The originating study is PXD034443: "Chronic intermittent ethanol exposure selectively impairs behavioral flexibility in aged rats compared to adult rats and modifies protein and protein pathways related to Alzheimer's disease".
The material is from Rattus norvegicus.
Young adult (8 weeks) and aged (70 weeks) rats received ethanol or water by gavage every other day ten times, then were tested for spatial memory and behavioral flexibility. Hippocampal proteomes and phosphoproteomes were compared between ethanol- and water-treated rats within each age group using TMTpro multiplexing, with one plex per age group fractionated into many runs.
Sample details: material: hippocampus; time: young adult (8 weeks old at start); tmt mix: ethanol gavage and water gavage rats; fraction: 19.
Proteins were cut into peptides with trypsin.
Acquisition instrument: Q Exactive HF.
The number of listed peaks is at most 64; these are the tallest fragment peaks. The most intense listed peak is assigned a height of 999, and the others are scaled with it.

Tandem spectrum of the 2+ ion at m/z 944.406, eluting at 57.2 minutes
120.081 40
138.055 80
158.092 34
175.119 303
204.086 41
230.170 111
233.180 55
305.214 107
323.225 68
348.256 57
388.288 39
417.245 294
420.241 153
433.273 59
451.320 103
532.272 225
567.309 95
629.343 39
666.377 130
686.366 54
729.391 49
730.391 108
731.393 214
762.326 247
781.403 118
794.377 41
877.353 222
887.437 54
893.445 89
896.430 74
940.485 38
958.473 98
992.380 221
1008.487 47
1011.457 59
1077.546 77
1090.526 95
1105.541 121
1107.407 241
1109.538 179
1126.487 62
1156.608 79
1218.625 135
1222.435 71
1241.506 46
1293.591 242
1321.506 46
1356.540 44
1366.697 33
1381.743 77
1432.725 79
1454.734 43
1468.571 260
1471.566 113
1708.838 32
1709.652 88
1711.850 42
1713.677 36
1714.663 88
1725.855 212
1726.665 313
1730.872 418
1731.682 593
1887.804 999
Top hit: (+304.21)-DFVDDDDDDDLER, 99%
Explained intensity: 49% | Backbone bonds with an ion: 11 of 12 | Neutral mass: 1886.797 Da
Annotated peaks:
120.08,imm F
158.09,y1-NH3
175.12,y1
305.21,cleaved tag
417.25,y3
420.24,b1
532.27,y4
567.31,b2
666.38,b3
762.33,y6
781.40,b4
877.35,y7
896.43,b5
992.38,y8
1011.46,b6
1107.41,y9
1126.49,b7
1222.44,y10
1241.51,b8
1321.51,y11
1356.54,b9
1468.57,y12
1471.57,b10
1713.68,b12
1887.80,parent